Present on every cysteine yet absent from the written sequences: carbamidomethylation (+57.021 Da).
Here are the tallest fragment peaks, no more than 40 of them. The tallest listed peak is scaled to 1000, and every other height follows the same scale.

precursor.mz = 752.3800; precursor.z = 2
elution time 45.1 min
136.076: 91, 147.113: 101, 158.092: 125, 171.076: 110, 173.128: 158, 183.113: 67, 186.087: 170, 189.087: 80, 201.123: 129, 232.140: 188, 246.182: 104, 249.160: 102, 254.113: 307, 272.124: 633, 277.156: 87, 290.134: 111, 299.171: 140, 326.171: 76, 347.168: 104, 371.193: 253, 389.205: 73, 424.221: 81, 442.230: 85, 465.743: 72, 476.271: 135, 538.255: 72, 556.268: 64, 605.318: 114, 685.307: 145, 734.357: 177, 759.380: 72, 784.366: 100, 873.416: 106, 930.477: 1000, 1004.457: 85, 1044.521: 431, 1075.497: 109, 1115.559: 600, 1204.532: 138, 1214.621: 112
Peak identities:
m/z 147.113: y1
m/z 246.182: y2
m/z 476.271: y4
m/z 605.318: y5
m/z 734.357: y6
m/z 930.477: y8
m/z 465.743: y8(2+)
m/z 1044.521: y9
m/z 1115.559: y10
m/z 1214.621: y11
m/z 189.087: b2
m/z 290.134: b3
m/z 389.205: b4
m/z 171.076: b2-H2O
m/z 272.124: b3-H2O
m/z 371.193: b4-H2O
m/z 442.230: b5-H2O
m/z 556.268: b6-H2O
m/z 158.092: internal-AN-CO
m/z 173.128: internal-TV-CO
m/z 183.113: internal-TV-H2O
m/z 186.087: internal-AN
m/z 201.123: internal-TV
m/z 326.171: internal-PVE
m/z 685.307: internal-PVEETE
Best candidate: STTVANPVEETEVK
How sure: 99%
Error: -0.6 ppm | Cleavages seen: 10 of 13 | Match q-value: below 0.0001 | Protein: 14-3-3 domain-containing protein (A0A3Q7JBH3) | Protein positions: 248-261 | Residues whose order the peaks leave open: S1-T2, P7-V8, T11-E12

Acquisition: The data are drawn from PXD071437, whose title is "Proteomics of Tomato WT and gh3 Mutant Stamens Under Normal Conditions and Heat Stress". Sample organism: Solanum lycopersicum. Proteomes of tomato Micro-Tom wild type and gh3 mutant stamens are compared. Stamens from 10 mm buds were sampled under normal conditions and after 5 days of heat stress. The design tests genotype and heat effects. Sample conditions: strain: Micro-Tom; material: stamens from 10 mm floral buds. Proteolysis: trypsin. What were the spectra measured on? Q Exactive.